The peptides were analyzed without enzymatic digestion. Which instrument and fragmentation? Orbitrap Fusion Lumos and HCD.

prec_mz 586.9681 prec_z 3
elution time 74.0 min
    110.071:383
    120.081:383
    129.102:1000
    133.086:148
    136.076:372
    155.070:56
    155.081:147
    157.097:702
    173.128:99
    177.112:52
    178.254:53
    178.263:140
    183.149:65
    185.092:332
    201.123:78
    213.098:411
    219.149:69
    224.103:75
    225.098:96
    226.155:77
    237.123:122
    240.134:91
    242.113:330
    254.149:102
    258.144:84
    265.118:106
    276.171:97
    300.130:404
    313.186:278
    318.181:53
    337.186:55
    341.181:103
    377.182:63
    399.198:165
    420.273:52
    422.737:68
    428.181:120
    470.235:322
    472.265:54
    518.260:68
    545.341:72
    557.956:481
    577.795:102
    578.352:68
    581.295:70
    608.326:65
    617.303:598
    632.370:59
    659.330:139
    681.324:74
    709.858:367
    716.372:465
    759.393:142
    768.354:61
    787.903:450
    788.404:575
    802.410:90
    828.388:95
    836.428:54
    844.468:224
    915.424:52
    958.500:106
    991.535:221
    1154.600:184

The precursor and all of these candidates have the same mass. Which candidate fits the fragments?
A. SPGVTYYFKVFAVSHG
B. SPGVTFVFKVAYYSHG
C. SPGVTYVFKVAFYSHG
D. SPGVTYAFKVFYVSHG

A fits best. Matching b and y ions: 20 for A, 10 for B, 12 for C and 13 for D.

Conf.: high, 99%
Annotation: 110.071 is Imm-H, 120.081 is Imm-F, 136.076 is Imm-Y, 155.081 is int PG, 157.097 is a2, 173.128 is int VT-CO, 185.092 is b2, 201.123 is int VT, 213.098 is y2, 224.103 is b3-H2O, 225.098 is int SH, 237.123 is int TY-CO, 240.134 is int GVT-H2O, 242.113 is b3, 254.149 is int PGV, 258.144 is int GVT, 265.118 is int TY, 276.171 is int FK, 300.130 is y3, 313.186 is a4, 318.181 is int VFA, 341.181 is b4, 399.198 is y4, 422.737 is y8^2, 428.181 is int TYY, 470.235 is y5, 518.260 is int PGVTY, 557.956 is y15^3, 581.295 is parent-NH3^3, 617.303 is y6, 659.330 is y11^2, 681.324 is int PGVTYY, 709.858 is y12^2, 716.372 is y7, 759.393 is y13^2, 768.354 is b7, 787.903 is y14^2, 788.404 is y14^2 M+1, 836.428 is y15^2, 844.468 is y8, 915.424 is b8, 991.535 is y9, 1154.600 is y10